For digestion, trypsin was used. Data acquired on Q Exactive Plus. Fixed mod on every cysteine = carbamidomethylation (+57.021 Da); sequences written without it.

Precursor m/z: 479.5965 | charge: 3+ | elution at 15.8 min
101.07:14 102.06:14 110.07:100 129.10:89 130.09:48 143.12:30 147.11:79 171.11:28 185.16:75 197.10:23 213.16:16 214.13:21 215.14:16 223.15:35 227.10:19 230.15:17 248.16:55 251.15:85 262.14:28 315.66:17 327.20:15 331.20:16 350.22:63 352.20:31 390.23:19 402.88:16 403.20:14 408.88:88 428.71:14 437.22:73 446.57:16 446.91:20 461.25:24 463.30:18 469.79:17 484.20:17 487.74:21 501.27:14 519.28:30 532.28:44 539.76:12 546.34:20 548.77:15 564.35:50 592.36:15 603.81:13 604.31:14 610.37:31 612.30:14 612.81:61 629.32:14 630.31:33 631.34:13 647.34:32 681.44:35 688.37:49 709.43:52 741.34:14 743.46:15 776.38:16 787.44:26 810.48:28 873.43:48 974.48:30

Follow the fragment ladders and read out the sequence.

Precursor at m/z 479.5965 and 3+, hence neutral mass 1435.768 Da.

y series, read from the C-terminus, starting from water plus a proton (19.018):
y1 147.11: +128.09 = K
y2 262.14: +115.03 = D
y3 390.23: +128.09 = K
y4 519.28: +129.05 = E
y5 647.34: +128.06 = Q
y6 776.38: +129.04 = E
y7 873.43: +97.05 = P
y8 974.48: +101.05 = T
From the last y ion to the intact peptide (MH+): 462.29 = a stretch of undetermined residues

b-ion ladder, read starting at the N-terminus, from a single proton (1.007):
b2 213.16: +212.15 = possibly L/I + V (order not shown)
b3 350.22: +137.06 = H
b4 463.30: +113.08 = L/I
b5 564.35: +101.05 = T

That gives (212.15 Da)HLTPEQEKDK; these steps do not settle the rest. Each L may be isoleucine.

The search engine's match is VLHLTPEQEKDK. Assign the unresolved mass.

The gap of 212.15 is VL, calculated 212.152.
Total: 1435.767 Da calculated, 1435.768 Da from the precursor.

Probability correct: 99%
Fragment assignments: imm. Q 101.07, imm. E 102.06, imm. H 110.07, y1-H2O 129.10, y1-NH3 130.09, y1 147.11, a2 185.16, b2 213.16, internal-LT 215.14, internal-LH-CO 223.15, internal-PE 227.10, internal-LH 251.15, y2 262.14, y5-NH3++ 315.66, b6++ 331.20, b3 350.22, internal-HLT 352.20, y3 390.23, y10+++ 408.88, y7-NH3++ 428.71, y7++ 437.22, y11+++ 446.57, y11+++ M+1 446.91, b4 463.30, internal-PEQE 484.20, y8++ 487.74, y4-H2O 501.27, y4 519.28, b5-H2O 546.34, b5 564.35, y10-H2O++ 603.81, y10-H2O++ M+1 604.31, internal-PEQEK 612.30, y10++ 612.81, y5-H2O 629.32, y5-NH3 630.31, y5 647.34, y6 776.38, y7 873.43, y8 974.48